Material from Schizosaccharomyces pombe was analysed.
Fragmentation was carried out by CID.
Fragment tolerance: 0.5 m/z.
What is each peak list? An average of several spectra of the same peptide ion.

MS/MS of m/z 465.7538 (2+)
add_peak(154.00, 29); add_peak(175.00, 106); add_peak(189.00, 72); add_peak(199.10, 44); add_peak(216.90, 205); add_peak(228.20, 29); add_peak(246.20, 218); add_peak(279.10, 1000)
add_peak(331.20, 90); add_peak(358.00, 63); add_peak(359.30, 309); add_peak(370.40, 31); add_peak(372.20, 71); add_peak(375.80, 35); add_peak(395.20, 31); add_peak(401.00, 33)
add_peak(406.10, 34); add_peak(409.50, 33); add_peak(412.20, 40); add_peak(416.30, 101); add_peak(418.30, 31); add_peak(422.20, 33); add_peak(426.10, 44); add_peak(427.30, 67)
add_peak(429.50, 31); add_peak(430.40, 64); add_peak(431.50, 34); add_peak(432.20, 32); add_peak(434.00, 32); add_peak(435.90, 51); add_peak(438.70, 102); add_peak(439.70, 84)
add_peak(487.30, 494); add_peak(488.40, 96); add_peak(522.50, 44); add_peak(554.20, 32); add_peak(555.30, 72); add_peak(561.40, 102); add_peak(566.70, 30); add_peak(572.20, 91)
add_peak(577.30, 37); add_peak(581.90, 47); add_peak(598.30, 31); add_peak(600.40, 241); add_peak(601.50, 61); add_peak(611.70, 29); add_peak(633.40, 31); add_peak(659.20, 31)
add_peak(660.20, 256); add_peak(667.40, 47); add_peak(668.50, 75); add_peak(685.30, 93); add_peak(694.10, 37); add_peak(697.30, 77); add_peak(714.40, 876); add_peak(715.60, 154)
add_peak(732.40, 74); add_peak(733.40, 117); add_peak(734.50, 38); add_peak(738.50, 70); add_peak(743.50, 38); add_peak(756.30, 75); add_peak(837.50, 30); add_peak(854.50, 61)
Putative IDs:
* SENLQLAR - 99%
Chemical formula: C38H67N13O14; Calculated monoisotopic mass: 929.4930 Da; Source protein: Hydrolase C26A3.11 (SPAC26A3.11, Q10166); Order not shown by the fragments: S1-E2
Explained peaks: 175.00 [y1]; 189.00 [a2]; 199.10 [b2-H2O]; 216.90 [b2]; 228.20 [y2-H2O]; 246.20 [y2]; 331.20 [b3]; 359.30 [y3]; 426.10 [b4-H2O]; 487.30 [y4]; 488.40 [y4 13C]; 554.20 [b5-H2O]; 555.30 [b5-NH3]; 572.20 [b5]; 600.40 [y5]; 601.50 [y5 13C]; 667.40 [b6-H2O]; 685.30 [b6]; 714.40 [y6]; 715.60 [y6 13C]; 738.50 [b7-H2O]; 756.30 [b7]